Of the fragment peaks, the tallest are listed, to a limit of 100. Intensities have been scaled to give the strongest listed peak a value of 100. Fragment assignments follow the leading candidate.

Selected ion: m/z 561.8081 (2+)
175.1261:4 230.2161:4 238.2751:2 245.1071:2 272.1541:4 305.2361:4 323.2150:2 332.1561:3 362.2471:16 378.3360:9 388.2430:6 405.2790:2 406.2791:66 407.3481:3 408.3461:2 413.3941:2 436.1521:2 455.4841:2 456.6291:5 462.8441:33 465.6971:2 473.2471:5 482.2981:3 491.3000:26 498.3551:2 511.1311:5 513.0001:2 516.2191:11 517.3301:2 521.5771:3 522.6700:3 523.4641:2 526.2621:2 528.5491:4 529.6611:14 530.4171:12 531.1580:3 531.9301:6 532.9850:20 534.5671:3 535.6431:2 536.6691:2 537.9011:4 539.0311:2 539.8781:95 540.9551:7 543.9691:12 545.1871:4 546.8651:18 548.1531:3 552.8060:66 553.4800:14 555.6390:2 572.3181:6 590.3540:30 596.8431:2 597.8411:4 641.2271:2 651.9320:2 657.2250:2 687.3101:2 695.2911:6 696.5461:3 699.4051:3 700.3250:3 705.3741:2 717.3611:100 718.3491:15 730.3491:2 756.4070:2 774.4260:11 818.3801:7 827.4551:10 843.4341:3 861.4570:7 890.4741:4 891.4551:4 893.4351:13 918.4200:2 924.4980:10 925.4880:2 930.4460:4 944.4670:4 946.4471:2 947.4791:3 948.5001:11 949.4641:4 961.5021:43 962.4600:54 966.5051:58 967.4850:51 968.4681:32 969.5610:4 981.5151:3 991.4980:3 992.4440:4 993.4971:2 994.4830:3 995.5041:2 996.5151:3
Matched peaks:
| m/z | ion |
|---|---|
| 717.36 | y7 |
| 774.43 | b5 |
| 861.46 | b6 |
| 948.50 | b7 |
| 332.16 | y3-NH3 |
| 473.25 | y5-H2O |
| 700.33 | y7-NH3 |
| 756.41 | b5-H2O |
| 843.43 | b6-H2O |
| 552.81 | prec-H2O(2+) |
Leading candidate: [TMTpro]-TPEAASSR - 99%
Modifications: a TMTpro tag on the N-terminus
Theoretical neutral mass: 1121.6001 Da
Backbone bonds with an ion: 4 of 7
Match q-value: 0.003
Organism: Rattus norvegicus
Order not shown by the fragments: P2-A5

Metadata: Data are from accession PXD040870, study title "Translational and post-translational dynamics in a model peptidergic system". Biological source: Rattus norvegicus. The sample was digested using trypsin. Acquisition: CID on Orbitrap Fusion Lumos.